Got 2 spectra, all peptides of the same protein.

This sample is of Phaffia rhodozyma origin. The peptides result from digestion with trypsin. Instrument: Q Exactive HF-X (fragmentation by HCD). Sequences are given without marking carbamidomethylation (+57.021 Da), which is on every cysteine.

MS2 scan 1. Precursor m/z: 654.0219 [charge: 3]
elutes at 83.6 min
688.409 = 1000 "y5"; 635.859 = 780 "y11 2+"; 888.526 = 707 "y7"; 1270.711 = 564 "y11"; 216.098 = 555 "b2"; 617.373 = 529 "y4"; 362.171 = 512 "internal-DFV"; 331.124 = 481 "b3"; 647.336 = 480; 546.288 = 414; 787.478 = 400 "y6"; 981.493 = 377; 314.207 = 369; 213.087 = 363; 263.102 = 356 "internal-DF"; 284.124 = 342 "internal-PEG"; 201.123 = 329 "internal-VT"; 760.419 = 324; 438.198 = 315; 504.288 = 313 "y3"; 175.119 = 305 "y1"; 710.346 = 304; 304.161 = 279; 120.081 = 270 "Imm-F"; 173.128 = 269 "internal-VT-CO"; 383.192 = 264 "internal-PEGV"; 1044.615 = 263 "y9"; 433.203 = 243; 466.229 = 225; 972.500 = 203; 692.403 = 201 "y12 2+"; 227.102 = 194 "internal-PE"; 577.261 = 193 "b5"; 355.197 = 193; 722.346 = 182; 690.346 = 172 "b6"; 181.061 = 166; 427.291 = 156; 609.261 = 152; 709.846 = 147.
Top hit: SQDFVIPEGVTVAIK(+114.04)SR
Confidence: confident, 99%

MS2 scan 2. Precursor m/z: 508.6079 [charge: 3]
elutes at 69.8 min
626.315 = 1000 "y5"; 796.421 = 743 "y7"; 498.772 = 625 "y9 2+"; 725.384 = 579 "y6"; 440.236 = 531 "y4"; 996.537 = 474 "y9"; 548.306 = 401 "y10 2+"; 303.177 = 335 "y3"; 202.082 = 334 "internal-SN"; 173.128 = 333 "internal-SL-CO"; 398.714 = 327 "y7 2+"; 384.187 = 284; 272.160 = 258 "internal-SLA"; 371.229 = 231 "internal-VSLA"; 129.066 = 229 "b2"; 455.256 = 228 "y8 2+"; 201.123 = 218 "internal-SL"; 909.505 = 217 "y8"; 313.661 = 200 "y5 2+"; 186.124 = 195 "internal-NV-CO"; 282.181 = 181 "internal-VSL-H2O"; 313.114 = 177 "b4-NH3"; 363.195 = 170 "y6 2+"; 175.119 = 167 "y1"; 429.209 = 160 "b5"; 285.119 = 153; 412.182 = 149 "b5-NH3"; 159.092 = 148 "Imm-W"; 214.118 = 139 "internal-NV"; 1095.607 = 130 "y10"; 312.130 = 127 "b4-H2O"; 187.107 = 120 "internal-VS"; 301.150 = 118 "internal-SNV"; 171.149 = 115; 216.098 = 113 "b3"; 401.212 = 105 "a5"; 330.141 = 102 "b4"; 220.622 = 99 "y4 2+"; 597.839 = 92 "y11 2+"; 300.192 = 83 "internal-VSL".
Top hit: AGSNVVSLAVWHGAR
Confidence: confident, 99%

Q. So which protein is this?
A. Alpha-1,3-glucosyltransferase (A0A0F7SYB2).

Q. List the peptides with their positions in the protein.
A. SQDFVIPEGVTVAIKSR (625-641), AGSNVVSLAVWHGAR (669-683).

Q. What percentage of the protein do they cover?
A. 32 out of 810 residues (4%).